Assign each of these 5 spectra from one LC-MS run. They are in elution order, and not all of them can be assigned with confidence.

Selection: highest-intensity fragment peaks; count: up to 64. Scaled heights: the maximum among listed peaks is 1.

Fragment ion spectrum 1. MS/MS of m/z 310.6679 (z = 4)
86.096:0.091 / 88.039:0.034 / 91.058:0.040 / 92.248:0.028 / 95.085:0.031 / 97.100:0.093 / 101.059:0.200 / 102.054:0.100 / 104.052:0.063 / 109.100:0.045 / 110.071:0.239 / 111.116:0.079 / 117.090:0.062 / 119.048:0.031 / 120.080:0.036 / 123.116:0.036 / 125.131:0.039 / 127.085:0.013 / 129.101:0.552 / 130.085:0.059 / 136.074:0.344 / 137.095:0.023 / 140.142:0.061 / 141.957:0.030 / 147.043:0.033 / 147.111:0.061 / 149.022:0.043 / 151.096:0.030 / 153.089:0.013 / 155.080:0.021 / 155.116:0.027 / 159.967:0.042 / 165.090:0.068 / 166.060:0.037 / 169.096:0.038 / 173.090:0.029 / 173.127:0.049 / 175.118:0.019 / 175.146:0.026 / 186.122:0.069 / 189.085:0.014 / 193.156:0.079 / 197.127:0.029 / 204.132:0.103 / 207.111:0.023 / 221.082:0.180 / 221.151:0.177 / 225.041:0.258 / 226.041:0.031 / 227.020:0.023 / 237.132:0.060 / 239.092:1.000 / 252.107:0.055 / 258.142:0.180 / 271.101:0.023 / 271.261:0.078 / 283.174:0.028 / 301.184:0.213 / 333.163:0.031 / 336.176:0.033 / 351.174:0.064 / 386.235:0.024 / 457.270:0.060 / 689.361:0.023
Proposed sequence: TVHNVEMKPGK, medium, 70%; else anything else, very low, 30%
Measured neutral mass: 1238.642 Da
Ion assignments:
86.096:0.091 <unassigned> / 88.039:0.034 <unassigned> / 91.058:0.040 <unassigned> / 92.248:0.028 <unassigned> / 95.085:0.031 <unassigned> / 97.100:0.093 <unassigned> / 101.059:0.200 <unassigned> / 102.054:0.100 <E immonium> / 104.052:0.063 <M immonium> / 109.100:0.045 <unassigned> / 110.071:0.239 <H immonium> / 111.116:0.079 <unassigned> / 117.090:0.062 <unassigned> / 119.048:0.031 <unassigned> / 120.080:0.036 <unassigned> / 123.116:0.036 <unassigned> / 125.131:0.039 <unassigned> / 127.085:0.013 <unassigned> / 129.101:0.552 <y1-H2O> / 130.085:0.059 <y1-NH3> / 136.074:0.344 <unassigned> / 137.095:0.023 <unassigned> / 140.142:0.061 <unassigned> / 141.957:0.030 <unassigned> / 147.043:0.033 <unassigned> / 147.111:0.061 <y1> / 149.022:0.043 <unassigned> / 151.096:0.030 <y3^2> / 153.089:0.013 <unassigned> / 155.080:0.021 <unassigned> / 155.116:0.027 <unassigned> / 159.967:0.042 <unassigned> / 165.090:0.068 <unassigned> / 166.060:0.037 <unassigned> / 169.096:0.038 <unassigned> / 173.090:0.029 <unassigned> / 173.127:0.049 <a2> / 175.118:0.019 <unassigned> / 175.146:0.026 <unassigned> / 186.122:0.069 <y2-H2O> / 189.085:0.014 <unassigned> / 193.156:0.079 <unassigned> / 197.127:0.029 <unassigned> / 204.132:0.103 <y2> / 207.111:0.023 <unassigned> / 221.082:0.180 <unassigned> / 221.151:0.177 <unassigned> / 225.041:0.258 <unassigned> / 226.041:0.031 <unassigned> / 227.020:0.023 <unassigned> / 237.132:0.060 <unassigned> / 239.092:1.000 <unassigned> / 252.107:0.055 <unassigned> / 258.142:0.180 <unassigned> / 271.101:0.023 <unassigned> / 271.261:0.078 <unassigned> / 283.174:0.028 <y3-H2O> / 301.184:0.213 <y3> / 333.163:0.031 <unassigned> / 336.176:0.033 <y6-H2O^2> / 351.174:0.064 <unassigned> / 386.235:0.024 <unassigned> / 457.270:0.060 <unassigned> / 689.361:0.023 <y6>

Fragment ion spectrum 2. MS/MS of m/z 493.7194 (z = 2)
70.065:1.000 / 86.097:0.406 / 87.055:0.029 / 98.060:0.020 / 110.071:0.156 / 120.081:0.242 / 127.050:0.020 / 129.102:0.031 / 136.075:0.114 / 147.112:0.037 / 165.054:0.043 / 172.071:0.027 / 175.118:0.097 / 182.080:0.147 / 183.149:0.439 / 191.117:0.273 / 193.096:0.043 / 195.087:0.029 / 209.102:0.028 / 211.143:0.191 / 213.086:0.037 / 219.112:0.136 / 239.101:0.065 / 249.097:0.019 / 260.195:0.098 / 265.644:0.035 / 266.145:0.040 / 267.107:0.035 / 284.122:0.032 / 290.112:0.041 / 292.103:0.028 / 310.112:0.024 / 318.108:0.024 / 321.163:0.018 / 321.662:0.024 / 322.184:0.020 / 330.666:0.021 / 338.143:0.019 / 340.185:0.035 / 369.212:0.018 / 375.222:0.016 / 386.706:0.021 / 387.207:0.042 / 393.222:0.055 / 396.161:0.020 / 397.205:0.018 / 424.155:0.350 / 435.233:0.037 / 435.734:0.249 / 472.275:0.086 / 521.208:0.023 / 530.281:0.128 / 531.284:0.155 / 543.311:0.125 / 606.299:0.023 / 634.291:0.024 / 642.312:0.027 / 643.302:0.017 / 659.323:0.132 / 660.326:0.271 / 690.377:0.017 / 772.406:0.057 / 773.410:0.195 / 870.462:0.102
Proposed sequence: HGDNPLNGY, fairly high, 90%
Precursor error: -1.1 ppm
Measured neutral mass: 985.424 Da
Ion assignments:
70.065:1.000 <P immonium> / 86.097:0.406 <L/I immonium> / 87.055:0.029 <N immonium> / 98.060:0.020 <unassigned> / 110.071:0.156 <H immonium> / 120.081:0.242 <unassigned> / 127.050:0.020 <unassigned> / 129.102:0.031 <unassigned> / 136.075:0.114 <Y immonium> / 147.112:0.037 <unassigned> / 165.054:0.043 <unassigned> / 172.071:0.027 <unassigned> / 175.118:0.097 <unassigned> / 182.080:0.147 <y1> / 183.149:0.439 <unassigned> / 191.117:0.273 <unassigned> / 193.096:0.043 <unassigned> / 195.087:0.029 <b2> / 209.102:0.028 <unassigned> / 211.143:0.191 <unassigned> / 213.086:0.037 <unassigned> / 219.112:0.136 <unassigned> / 239.101:0.065 <y2> / 249.097:0.019 <unassigned> / 260.195:0.098 <unassigned> / 265.644:0.035 <unassigned> / 266.145:0.040 <unassigned> / 267.107:0.035 <unassigned> / 284.122:0.032 <unassigned> / 290.112:0.041 <unassigned> / 292.103:0.028 <b3-H2O> / 310.112:0.024 <b3> / 318.108:0.024 <unassigned> / 321.163:0.018 <unassigned> / 321.662:0.024 <unassigned> / 322.184:0.020 <unassigned> / 330.666:0.021 <unassigned> / 338.143:0.019 <unassigned> / 340.185:0.035 <unassigned> / 369.212:0.018 <unassigned> / 375.222:0.016 <unassigned> / 386.706:0.021 <unassigned> / 387.207:0.042 <unassigned> / 393.222:0.055 <unassigned> / 396.161:0.020 <a4> / 397.205:0.018 <unassigned> / 424.155:0.350 <b4> / 435.233:0.037 <unassigned> / 435.734:0.249 <unassigned> / 472.275:0.086 <unassigned> / 521.208:0.023 <b5> / 530.281:0.128 <unassigned> / 531.284:0.155 <unassigned> / 543.311:0.125 <unassigned> / 606.299:0.023 <a6> / 634.291:0.024 <b6> / 642.312:0.027 <unassigned> / 643.302:0.017 <unassigned> / 659.323:0.132 <unassigned> / 660.326:0.271 <unassigned> / 690.377:0.017 <unassigned> / 772.406:0.057 <unassigned> / 773.410:0.195 <unassigned> / 870.462:0.102 <unassigned>

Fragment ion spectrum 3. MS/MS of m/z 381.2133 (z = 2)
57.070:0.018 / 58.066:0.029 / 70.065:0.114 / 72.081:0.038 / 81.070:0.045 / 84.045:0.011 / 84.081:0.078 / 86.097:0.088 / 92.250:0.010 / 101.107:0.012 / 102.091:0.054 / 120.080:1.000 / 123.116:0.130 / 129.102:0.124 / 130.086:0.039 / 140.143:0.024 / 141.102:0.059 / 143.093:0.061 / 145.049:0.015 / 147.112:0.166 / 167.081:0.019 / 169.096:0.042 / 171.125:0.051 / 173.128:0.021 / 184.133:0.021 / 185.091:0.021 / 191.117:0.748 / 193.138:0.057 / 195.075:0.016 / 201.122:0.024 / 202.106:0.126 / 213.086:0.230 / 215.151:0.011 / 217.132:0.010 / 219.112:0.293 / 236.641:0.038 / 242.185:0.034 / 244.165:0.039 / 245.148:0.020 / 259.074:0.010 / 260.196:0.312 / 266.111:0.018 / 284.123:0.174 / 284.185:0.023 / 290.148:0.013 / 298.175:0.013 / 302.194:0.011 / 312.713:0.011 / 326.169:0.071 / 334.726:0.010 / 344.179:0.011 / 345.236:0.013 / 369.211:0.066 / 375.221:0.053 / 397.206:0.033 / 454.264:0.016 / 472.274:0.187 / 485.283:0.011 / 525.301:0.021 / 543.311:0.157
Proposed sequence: AFAPDLK, high, 98%
Precursor error: +0.1 ppm
Measured neutral mass: 760.412 Da
Ion assignments:
57.070:0.018 <unassigned> / 58.066:0.029 <unassigned> / 70.065:0.114 <P immonium> / 72.081:0.038 <unassigned> / 81.070:0.045 <unassigned> / 84.045:0.011 <unassigned> / 84.081:0.078 <K-NH3 immonium> / 86.097:0.088 <L/I immonium> / 92.250:0.010 <unassigned> / 101.107:0.012 <K immonium> / 102.091:0.054 <unassigned> / 120.080:1.000 <F immonium> / 123.116:0.130 <unassigned> / 129.102:0.124 <y1-H2O> / 130.086:0.039 <y1-NH3> / 140.143:0.024 <unassigned> / 141.102:0.059 <int AP-CO> / 143.093:0.061 <unassigned> / 145.049:0.015 <unassigned> / 147.112:0.166 <y1> / 167.081:0.019 <unassigned> / 169.096:0.042 <int AP> / 171.125:0.051 <unassigned> / 173.128:0.021 <unassigned> / 184.133:0.021 <unassigned> / 185.091:0.021 <int PD-CO> / 191.117:0.748 <a2> / 193.138:0.057 <unassigned> / 195.075:0.016 <unassigned> / 201.122:0.024 <unassigned> / 202.106:0.126 <unassigned> / 213.086:0.230 <int PD> / 215.151:0.011 <unassigned> / 217.132:0.010 <unassigned> / 219.112:0.293 <b2> / 236.641:0.038 <y4^2> / 242.185:0.034 <y2-H2O> / 244.165:0.039 <unassigned> / 245.148:0.020 <unassigned> / 259.074:0.010 <unassigned> / 260.196:0.312 <y2> / 266.111:0.018 <unassigned> / 284.123:0.174 <int APD> / 284.185:0.023 <unassigned> / 290.148:0.013 <b3> / 298.175:0.013 <unassigned> / 302.194:0.011 <unassigned> / 312.713:0.011 <unassigned> / 326.169:0.071 <int PDL> / 334.726:0.010 <unassigned> / 344.179:0.011 <unassigned> / 345.236:0.013 <unassigned> / 369.211:0.066 <unassigned> / 375.221:0.053 <y3> / 397.206:0.033 <int APDL> / 454.264:0.016 <y4-H2O> / 472.274:0.187 <y4> / 485.283:0.011 <unassigned> / 525.301:0.021 <y5-H2O> / 543.311:0.157 <y5>

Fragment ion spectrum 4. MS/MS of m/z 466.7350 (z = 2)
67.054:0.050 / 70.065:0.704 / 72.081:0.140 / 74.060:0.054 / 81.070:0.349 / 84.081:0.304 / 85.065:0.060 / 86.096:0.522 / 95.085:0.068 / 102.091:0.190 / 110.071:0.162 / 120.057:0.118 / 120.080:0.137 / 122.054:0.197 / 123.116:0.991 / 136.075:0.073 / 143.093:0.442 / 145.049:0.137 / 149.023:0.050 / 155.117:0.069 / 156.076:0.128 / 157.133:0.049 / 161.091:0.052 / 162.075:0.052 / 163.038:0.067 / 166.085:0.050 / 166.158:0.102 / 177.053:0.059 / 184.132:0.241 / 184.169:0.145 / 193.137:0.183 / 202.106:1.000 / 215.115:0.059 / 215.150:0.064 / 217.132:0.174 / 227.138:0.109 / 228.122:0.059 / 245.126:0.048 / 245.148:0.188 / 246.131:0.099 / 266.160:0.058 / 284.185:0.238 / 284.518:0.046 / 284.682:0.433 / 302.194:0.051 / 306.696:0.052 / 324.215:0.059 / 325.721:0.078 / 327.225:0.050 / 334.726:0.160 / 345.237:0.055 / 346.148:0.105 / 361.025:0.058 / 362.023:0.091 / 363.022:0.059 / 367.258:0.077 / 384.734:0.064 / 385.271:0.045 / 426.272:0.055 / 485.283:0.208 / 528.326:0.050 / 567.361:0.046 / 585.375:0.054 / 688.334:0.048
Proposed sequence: unassigned
Measured neutral mass: 931.455 Da

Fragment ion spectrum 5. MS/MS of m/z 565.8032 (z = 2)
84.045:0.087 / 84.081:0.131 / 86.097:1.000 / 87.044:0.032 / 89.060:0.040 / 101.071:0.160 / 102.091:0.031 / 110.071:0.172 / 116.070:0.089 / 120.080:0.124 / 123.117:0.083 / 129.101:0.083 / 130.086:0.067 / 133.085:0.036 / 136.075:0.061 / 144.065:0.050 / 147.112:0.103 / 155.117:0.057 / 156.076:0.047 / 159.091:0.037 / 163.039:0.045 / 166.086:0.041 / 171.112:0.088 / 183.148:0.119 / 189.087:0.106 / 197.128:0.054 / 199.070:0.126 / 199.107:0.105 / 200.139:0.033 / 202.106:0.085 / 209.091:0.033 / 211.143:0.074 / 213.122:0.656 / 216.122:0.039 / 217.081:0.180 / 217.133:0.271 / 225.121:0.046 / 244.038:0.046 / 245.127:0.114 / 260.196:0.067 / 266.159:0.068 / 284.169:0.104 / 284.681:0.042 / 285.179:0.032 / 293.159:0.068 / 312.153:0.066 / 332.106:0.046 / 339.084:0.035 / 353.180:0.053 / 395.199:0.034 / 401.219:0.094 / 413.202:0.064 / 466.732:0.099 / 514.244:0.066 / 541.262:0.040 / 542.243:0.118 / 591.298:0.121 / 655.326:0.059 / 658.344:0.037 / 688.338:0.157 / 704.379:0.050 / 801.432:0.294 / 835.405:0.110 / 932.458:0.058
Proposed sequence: DTIPLSDEIK, high, 99%
Precursor error: +4.6 ppm
Measured neutral mass: 1129.592 Da
Ion assignments:
84.045:0.087 <E-H2O immonium> / 84.081:0.131 <K-NH3 immonium> / 86.097:1.000 <L/I immonium> / 87.044:0.032 <unassigned> / 89.060:0.040 <unassigned> / 101.071:0.160 <unassigned> / 102.091:0.031 <unassigned> / 110.071:0.172 <unassigned> / 116.070:0.089 <unassigned> / 120.080:0.124 <unassigned> / 123.117:0.083 <unassigned> / 129.101:0.083 <y1-H2O> / 130.086:0.067 <y1-NH3> / 133.085:0.036 <unassigned> / 136.075:0.061 <unassigned> / 144.065:0.050 <unassigned> / 147.112:0.103 <y1> / 155.117:0.057 <unassigned> / 156.076:0.047 <unassigned> / 159.091:0.037 <unassigned> / 163.039:0.045 <unassigned> / 166.086:0.041 <unassigned> / 171.112:0.088 <unassigned> / 183.148:0.119 <unassigned> / 189.087:0.106 <a2> / 197.128:0.054 <unassigned> / 199.070:0.126 <b2-H2O> / 199.107:0.105 <unassigned> / 200.139:0.033 <unassigned> / 202.106:0.085 <unassigned> / 209.091:0.033 <unassigned> / 211.143:0.074 <unassigned> / 213.122:0.656 <unassigned> / 216.122:0.039 <unassigned> / 217.081:0.180 <b2> / 217.133:0.271 <unassigned> / 225.121:0.046 <unassigned> / 244.038:0.046 <unassigned> / 245.127:0.114 <unassigned> / 260.196:0.067 <y2> / 266.159:0.068 <unassigned> / 284.169:0.104 <unassigned> / 284.681:0.042 <unassigned> / 285.179:0.032 <unassigned> / 293.159:0.068 <unassigned> / 312.153:0.066 <b3-H2O> / 332.106:0.046 <int SDE> / 339.084:0.035 <unassigned> / 353.180:0.053 <unassigned> / 395.199:0.034 <unassigned> / 401.219:0.094 <y7^2> / 413.202:0.064 <int PLSD> / 466.732:0.099 <unassigned> / 514.244:0.066 <unassigned> / 541.262:0.040 <unassigned> / 542.243:0.118 <int PLSDE> / 591.298:0.121 <y5> / 655.326:0.059 <int PLSDEI> / 658.344:0.037 <unassigned> / 688.338:0.157 <unassigned> / 704.379:0.050 <y6> / 801.432:0.294 <y7> / 835.405:0.110 <unassigned> / 932.458:0.058 <unassigned>

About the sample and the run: Proteolytic enzyme: trypsin. Fragmentation | HCD.